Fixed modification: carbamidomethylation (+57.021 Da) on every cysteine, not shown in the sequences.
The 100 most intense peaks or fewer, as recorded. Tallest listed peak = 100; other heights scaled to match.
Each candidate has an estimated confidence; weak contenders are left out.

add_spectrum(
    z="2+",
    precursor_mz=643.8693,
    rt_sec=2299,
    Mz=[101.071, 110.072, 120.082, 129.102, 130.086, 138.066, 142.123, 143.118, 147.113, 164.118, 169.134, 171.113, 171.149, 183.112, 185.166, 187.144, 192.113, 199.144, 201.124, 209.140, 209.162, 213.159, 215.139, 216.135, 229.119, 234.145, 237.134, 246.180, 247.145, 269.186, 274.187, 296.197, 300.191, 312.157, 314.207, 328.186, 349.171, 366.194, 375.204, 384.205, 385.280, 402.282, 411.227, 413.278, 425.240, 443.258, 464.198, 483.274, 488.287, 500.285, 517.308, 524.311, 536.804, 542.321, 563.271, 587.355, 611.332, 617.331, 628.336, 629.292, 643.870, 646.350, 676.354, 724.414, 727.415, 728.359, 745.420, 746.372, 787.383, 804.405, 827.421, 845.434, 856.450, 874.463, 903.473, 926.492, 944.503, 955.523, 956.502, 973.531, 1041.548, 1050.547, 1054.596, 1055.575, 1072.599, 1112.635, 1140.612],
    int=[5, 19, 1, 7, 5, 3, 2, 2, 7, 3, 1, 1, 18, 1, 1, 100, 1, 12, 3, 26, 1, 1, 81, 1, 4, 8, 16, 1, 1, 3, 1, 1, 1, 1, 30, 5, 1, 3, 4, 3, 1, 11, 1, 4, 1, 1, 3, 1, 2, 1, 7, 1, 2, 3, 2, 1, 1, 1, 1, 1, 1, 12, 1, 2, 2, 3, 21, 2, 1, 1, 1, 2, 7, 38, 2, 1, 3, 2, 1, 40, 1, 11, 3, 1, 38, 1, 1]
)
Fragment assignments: y1 +K (147.113), y2 +V (246.180), y3 +R (402.282), y4 +D (517.308), y5 +E (646.350), y6 +V (745.420), y7 +E (874.463), y8 +V (973.531), y9 +V (1072.599), y9++ (536.804), b2 +TI (215.139), b3 +V (314.207), b4 +V (413.278), b5 +E (542.321), b9 (1041.548), y1-H2O (129.102), y1-NH3 (130.086), y4-NH3 (500.285), y5-H2O (628.336), y6-H2O (727.415), y7-H2O (856.450), y8-H2O (955.523), y8-NH3 (956.502), y9-H2O (1054.596), y9-NH3 (1055.575), b3-H2O (296.197), b5-H2O (524.311), a2 (187.144), a4 (385.280), precursor++ (643.870), int VV-CO (171.149), int IV-CO (185.166), int VV (199.144), int VE-CO (201.124), int IV (213.159), int VE (229.119), int VVE (328.186)
Rank 1: TIVVEVEDRVK
Assignment confidence: 99%
Modifications: none | Chemical formula: C56H99N15O19 | Calculated mass: 1285.7242 Da | Precursor error: -0.1 ppm | Matched intensity: 75% | Bond coverage: 9 of 10 | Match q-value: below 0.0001 | Measured neutral mass: 1285.724 Da
Likely interfering peptide: HVFVQLVDDSK (2+, m/z 643.84): y2 (234.145), b2 (237.134), y3 (349.171), b3 (384.205), y4 (464.198), b4 (483.274), y5 (563.271), b5 (611.332), y6 (676.354), b6 (724.414), y7 (804.405), y8 (903.473), y9 (1050.547)

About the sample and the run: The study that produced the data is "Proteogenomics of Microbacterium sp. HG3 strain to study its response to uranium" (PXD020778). The analysed material came from Microbacterium sp. Conditions of this sample: strain: HG3. Digestion was done with trypsin. The mass spectrometer was Q Exactive HF.